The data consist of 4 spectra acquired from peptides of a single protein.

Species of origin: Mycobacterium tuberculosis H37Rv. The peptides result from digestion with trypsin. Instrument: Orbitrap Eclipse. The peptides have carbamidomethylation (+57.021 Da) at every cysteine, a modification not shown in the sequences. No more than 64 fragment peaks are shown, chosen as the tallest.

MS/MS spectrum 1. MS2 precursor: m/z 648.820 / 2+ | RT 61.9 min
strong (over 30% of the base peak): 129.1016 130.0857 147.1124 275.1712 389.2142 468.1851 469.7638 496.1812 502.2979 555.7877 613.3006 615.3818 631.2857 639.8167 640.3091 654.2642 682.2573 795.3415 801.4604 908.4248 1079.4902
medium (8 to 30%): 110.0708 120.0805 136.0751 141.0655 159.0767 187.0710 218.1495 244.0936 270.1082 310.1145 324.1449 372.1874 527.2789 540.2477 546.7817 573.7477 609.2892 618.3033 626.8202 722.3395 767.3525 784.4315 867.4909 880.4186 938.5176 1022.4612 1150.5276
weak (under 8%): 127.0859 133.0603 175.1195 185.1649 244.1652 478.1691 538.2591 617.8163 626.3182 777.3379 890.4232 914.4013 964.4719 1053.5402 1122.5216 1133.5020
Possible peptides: {"ADGDHWILNGAK": "99%"}
Peak labels: 110.0708 = Imm-H; 129.1016 = y1-H2O; 130.0857 = y1-NH3; 147.1124 = y1; 159.0767 = a2; 187.0710 = b2; 218.1495 = y2; 244.0936 = b3; 275.1712 = y3; 310.1145 = int GDH; 324.1449 = int HW; 372.1874 = y4-NH3; 389.2142 = y4; 468.1851 = a5; 469.7638 = y8²⁺; 478.1691 = b5-H2O; 496.1812 = b5; 502.2979 = y5; 527.2789 = y9²⁺; 540.2477 = b10²⁺; 546.7817 = y10-H2O²⁺; 555.7877 = y10²⁺; 613.3006 = y11²⁺; 615.3818 = y6; 639.8167 = precursor-H2O²⁺; 640.3091 = precursor-NH3²⁺; 654.2642 = a6; 682.2573 = b6; 777.3379 = b7-H2O; 784.4315 = y7-NH3; 795.3415 = b7; 801.4604 = y7; 890.4232 = b8-H2O; 908.4248 = b8; 938.5176 = y8; 1022.4612 = b9; 1053.5402 = y9; 1079.4902 = b10; 1133.5020 = b11-NH3; 1150.5276 = b11

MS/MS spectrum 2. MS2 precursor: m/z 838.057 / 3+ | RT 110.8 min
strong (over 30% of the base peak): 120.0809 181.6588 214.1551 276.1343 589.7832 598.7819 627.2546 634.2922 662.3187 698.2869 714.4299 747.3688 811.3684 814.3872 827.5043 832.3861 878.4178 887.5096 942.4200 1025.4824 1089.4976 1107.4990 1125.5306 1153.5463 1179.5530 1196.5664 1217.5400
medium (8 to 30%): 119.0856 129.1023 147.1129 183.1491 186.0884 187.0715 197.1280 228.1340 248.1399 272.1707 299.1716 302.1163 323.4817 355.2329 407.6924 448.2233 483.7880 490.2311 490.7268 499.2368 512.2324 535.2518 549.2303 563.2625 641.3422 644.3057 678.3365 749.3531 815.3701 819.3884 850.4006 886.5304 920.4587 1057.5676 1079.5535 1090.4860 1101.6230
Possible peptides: {"QFGESISTFQAVQFMLADM[Oxidation]AM[Oxidation]K": "99%"}
Peak labels: 120.0809 = Imm-F; 129.1023 = y1-H2O; 147.1129 = y1; 187.0715 = int GE; 228.1340 = int VQ; 248.1399 = a2; 276.1343 = b2; 299.1716 = int QAV; 448.2233 = y4-CH4SO; 512.2324 = y4; 549.2303 = b5; 627.2546 = y5; 634.2922 = y6-CH4SO; 644.3057 = b6-H2O; 662.3187 = b6; 698.2869 = y6; 749.3531 = b7; 811.3684 = y7; 832.3861 = precursor-NH3³⁺; 850.4006 = b8; 878.4178 = y8-CH4SO; 942.4200 = y8; 1025.4824 = y9-CH4SO; 1089.4976 = y9; 1090.4860 = y19²⁺; 1107.4990 = b10-H2O; 1125.5306 = b10; 1153.5463 = y10-CH4SO; 1179.5530 = b11-NH3; 1196.5664 = b11; 1217.5400 = y10

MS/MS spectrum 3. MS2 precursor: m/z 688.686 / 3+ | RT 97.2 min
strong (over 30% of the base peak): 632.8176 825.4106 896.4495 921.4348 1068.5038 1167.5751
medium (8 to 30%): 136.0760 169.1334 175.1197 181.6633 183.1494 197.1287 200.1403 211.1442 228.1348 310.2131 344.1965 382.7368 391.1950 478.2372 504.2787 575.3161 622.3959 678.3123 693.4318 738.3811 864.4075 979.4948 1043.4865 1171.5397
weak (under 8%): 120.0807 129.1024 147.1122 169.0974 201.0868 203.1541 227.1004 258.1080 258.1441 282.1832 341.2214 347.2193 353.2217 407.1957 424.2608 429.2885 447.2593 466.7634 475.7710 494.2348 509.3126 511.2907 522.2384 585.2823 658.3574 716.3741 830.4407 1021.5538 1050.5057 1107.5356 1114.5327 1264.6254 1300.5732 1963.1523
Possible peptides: {"QVLPALAAEGAM[Oxidation]ASYALSER": "98%"}
Peak labels: 136.0760 = Imm-Y; 175.1197 = y1; 200.1403 = a2; 228.1348 = b2; 258.1080 = int AEG; 282.1832 = int LPA; 341.2214 = b3; 353.2217 = int PALA; 391.1950 = y3; 504.2787 = y4; 509.3126 = b5; 575.3161 = y5; 622.3959 = b6; 693.4318 = b7; 738.3811 = y6; 825.4106 = y7; 896.4495 = y8; 1043.4865 = y9; 1114.5327 = y10; 1171.5397 = y11; 1300.5732 = y12
Another precursor seems to contribute: LPVFGSVAEAMEK (2+, m/z 689.36): 147.1122 = y1; 211.1442 = b2; 310.2131 = b3; 407.1957 = y3; 478.2372 = y4; 678.3123 = y6; 921.4348 = y9; 1068.5038 = y10; 1167.5751 = y11; 1264.6254 = y12

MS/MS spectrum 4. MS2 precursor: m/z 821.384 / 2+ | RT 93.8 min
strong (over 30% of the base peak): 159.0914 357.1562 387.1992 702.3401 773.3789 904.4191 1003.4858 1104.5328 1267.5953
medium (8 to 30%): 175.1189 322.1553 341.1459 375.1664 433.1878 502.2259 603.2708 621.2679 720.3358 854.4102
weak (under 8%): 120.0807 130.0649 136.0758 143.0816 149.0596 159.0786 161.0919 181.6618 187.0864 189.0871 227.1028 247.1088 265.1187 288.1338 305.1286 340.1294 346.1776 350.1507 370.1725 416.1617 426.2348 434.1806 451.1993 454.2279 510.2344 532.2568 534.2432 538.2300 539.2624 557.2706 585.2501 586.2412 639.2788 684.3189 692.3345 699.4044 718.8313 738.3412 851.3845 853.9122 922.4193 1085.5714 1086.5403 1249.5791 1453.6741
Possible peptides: {"STWYTVMAVTDPDR": "99%"}
Peak labels: 136.0758 = Imm-Y; 159.0914 = Imm-W; 161.0919 = a2; 175.1189 = y1; 189.0871 = b2; 247.1088 = int YT-H2O; 265.1187 = int YT; 288.1338 = int TW; 322.1553 = int WY-CO; 350.1507 = int WY; 357.1562 = b3-H2O; 370.1725 = y3-NH3; 375.1664 = b3; 387.1992 = y3; 433.1878 = int TWY-H2O; 451.1993 = int TWY; 502.2259 = y4; 510.2344 = a4; 538.2300 = b4; 586.2412 = y5-NH3; 603.2708 = y5; 621.2679 = b5-H2O; 639.2788 = b5; 702.3401 = y6; 718.8313 = y12-NH3²⁺; 720.3358 = b6-H2O; 738.3412 = b6; 773.3789 = y7; 851.3845 = b7-H2O; 904.4191 = y8; 922.4193 = b8-H2O; 1003.4858 = y9; 1104.5328 = y10; 1249.5791 = y11-H2O; 1267.5953 = y11; 1453.6741 = y12

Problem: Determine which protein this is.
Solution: Probable acyl-CoA dehydrogenase FadE25 (fadE25, P9WQG1).

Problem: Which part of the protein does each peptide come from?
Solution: QVLPALAAEGAMASYALSER (118-137), ADGDHWILNGAK (152-163), STWYTVMAVTDPDR (172-185), QFGESISTFQAVQFMLADMAMK (279-300).

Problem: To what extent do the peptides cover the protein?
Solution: 68 of 389 residues, which is 17%.